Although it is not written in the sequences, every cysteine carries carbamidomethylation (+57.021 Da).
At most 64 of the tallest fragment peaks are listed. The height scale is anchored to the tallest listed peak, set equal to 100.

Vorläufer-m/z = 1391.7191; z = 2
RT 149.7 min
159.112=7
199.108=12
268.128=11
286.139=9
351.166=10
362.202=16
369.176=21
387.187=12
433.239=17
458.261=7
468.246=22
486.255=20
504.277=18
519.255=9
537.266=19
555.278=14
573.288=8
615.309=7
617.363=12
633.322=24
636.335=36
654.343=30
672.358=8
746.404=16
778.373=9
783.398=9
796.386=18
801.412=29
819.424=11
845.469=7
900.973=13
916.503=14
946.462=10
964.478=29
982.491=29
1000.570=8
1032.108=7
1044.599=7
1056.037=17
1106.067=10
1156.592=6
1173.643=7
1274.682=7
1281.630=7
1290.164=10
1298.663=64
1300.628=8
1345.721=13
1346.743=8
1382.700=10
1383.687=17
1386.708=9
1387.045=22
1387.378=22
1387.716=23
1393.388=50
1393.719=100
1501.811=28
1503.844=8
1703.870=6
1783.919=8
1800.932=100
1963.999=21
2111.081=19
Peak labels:
y3 +NTK	362.202
y4 +A	433.239
y5 +A	504.277
y6 +L	617.363
y7 +E	746.404
y8 +V	845.469
y9 +A	916.503
y10 +K	1044.599
y11 +E	1173.643
y12 +T	1274.682
y13 +A	1345.721
y15 +GV	1501.811
y17 +SD	1703.870
y18 +P	1800.932
y18(2+)	900.973
y19 +Y	1963.999
y20 +F	2111.081
y20(2+)	1056.037
y25(2+)	1298.663
b6	573.288
b7 +V	672.358
b8 +F	819.424
b9 +Y	982.491
y18-17	1783.919
y25-17(2+)	1290.164
b6-18	555.278
b7-18	654.343
b8-18	801.412
b9-18	964.478
a2	159.112
parent-18(2+)	1382.700
int. PT	199.108
int. PTS-18	268.128
int. PTS	286.139
int. PTST	387.187
int. PTSTV	486.255
int. PTSTVF	633.322
Ranked matches:
- SVPTSTVFYPSDGVATEKAVELAANTK (0.95)
Precursor error: +5.9 ppm
Explained intensity: 59%
Species: Homo sapiens
Measured neutral mass: 2781.424 Da

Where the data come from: The sample analysed here came from Homo sapiens. Digest: trypsin. Tandem mass spectra were obtained by HCD.